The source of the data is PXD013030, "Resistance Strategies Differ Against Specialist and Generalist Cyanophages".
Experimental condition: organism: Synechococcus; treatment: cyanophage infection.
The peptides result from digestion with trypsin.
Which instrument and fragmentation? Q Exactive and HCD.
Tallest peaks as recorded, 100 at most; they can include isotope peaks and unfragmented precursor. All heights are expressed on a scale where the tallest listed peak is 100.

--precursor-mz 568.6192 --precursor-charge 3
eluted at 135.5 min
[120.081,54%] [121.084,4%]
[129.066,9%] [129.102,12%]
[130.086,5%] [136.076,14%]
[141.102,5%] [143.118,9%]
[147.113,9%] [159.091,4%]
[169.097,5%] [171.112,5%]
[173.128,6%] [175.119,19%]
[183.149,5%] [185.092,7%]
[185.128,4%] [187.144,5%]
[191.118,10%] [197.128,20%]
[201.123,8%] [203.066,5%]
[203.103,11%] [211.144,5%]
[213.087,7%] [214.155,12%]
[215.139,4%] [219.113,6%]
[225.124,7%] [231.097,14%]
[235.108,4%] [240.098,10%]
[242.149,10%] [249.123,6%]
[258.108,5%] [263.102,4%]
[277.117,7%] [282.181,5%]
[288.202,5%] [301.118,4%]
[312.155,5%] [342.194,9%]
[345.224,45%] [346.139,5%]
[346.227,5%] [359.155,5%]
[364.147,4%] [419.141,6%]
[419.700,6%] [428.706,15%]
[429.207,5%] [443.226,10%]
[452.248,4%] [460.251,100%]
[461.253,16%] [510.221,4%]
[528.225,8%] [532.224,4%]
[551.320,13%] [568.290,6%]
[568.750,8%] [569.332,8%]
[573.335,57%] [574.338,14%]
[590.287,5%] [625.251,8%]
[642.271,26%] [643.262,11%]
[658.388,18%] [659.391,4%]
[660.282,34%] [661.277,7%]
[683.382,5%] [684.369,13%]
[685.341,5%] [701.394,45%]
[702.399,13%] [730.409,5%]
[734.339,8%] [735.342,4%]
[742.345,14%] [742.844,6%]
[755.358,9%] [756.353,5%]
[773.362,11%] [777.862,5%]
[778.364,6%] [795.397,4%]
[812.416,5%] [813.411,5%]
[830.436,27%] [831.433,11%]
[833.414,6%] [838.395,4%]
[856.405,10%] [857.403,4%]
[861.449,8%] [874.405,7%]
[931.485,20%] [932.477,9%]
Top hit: QLSDTDITEQIN[Deamidated]GLR - 0.99
Modifications: deamidation on N12
Elemental formula: C70H118N20O29
Calculated mass: 1702.8374 Da
Precursor error: -0.9 ppm
Bonds covered: 10 of 14
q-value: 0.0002
Observed mass: 1702.836 Da
Order not shown by the fragments: Q1-L2, S3-D6
Fragment assignments:
  175.119 y1 +R
  288.202 y2 +L
  345.224 y3 +G
  460.251 y4 +N[Deamidated]
  573.335 y5 +I
  701.394 y6 +Q
  830.436 y7 +E
  931.485 y8 +T
  242.149 b2 +QL
  660.282 b6
  773.362 b7 +I
  443.226 y4-NH3
  684.369 y6-NH3
  225.124 b2-NH3
  312.155 b3-NH3
  528.225 b5-NH3
  642.271 b6-H2O
  643.262 b6-NH3
  755.358 b7-H2O
  856.405 b8-H2O
  214.155 a2
  143.118 internal GL-CO
  171.112 internal GL
  173.128 internal LS-CO
  187.144 internal IT-CO
  197.128 internal IT-H2O
  201.123 internal LS
  203.066 internal SD
  203.103 internal TE-CO
  213.087 internal TE-H2O
  215.139 internal IT
  231.097 internal TE
  240.098 internal EQ-H2O
  258.108 internal EQ
  359.155 internal TEQ
  419.141 internal SDTD
  346.227 y3 iso1
  461.253 y4 iso1
  574.338 y5 iso1
  702.399 y6 iso1
  831.433 y7 iso1
  857.403 b8-H2O iso1